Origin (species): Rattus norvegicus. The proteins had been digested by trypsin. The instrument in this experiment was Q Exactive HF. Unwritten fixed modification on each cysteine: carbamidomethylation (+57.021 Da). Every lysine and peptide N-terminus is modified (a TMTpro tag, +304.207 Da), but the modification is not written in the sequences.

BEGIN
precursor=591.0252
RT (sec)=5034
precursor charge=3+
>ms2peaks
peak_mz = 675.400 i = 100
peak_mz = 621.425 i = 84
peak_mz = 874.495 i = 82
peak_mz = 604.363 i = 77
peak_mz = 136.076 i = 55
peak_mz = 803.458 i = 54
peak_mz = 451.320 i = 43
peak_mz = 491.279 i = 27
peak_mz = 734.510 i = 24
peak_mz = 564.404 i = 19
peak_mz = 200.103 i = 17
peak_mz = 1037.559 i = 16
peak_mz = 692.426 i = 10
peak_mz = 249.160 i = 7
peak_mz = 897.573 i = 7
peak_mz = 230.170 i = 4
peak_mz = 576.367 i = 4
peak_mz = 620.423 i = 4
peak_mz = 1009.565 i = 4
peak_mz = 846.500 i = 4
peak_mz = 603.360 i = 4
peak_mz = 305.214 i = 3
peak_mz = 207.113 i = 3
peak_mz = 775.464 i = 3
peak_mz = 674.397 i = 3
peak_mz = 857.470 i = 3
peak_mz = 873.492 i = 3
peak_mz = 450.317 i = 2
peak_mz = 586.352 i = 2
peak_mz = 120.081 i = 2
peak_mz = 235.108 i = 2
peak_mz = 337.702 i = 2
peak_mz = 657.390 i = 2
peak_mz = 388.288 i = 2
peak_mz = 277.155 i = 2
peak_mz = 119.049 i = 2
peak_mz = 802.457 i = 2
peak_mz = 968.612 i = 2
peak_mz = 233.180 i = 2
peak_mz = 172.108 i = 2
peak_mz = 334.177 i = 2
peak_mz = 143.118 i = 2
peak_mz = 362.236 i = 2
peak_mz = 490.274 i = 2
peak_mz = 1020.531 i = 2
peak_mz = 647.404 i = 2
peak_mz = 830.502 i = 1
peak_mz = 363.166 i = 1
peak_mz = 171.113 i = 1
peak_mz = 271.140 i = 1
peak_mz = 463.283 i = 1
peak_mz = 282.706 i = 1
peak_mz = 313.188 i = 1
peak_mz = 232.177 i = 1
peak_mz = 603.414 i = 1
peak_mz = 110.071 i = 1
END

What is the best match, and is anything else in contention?
* GEIAQAYIGLK (almost certain)

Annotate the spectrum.
  136.08 Y immonium
  143.12 int IG-CO
  171.11 int IG
  172.11 int AQ-CO
  200.10 int AQ
  207.11 int AY-CO
  235.11 int AY
  249.16 int YI-CO
  271.14 int AQA
  277.16 int YI
  282.71 y(2)++
  305.21 whole tag
  313.19 int IAQ
  334.18 int YIG
  362.24 b(1)
  363.17 int QAY
  451.32 y(1)
  463.28 a(2)
  491.28 b(2)
  564.40 y(2)
  576.37 a(3)
  586.35 b(3)-H2O
  603.41 y(3)-H2O
  604.36 b(3)
  621.43 y(3)
  647.40 a(4)
  657.39 b(4)-H2O
  675.40 b(4)
  734.51 y(4)
  775.46 a(5)
  803.46 b(5)
  846.50 a(6)
  857.47 b(6)-NH3
  874.50 b(6)
  897.57 y(5)
  968.61 y(6)
  1009.57 a(7)
  1020.53 b(7)-NH3
  1037.56 b(7)

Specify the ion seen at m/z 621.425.
The peak at m/z 621.425 belongs to y(3), i.e. the last 3 residues (GLK), charge 1+.

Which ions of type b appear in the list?
b1, b2, b3, b4, b5, b6 and b7.

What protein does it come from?
Unconventional myosin-Va (Myo5a, Q9QYF3), residues 1306 to 1316.

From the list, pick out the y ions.
y1, y2, y3, y4, y5 and y6.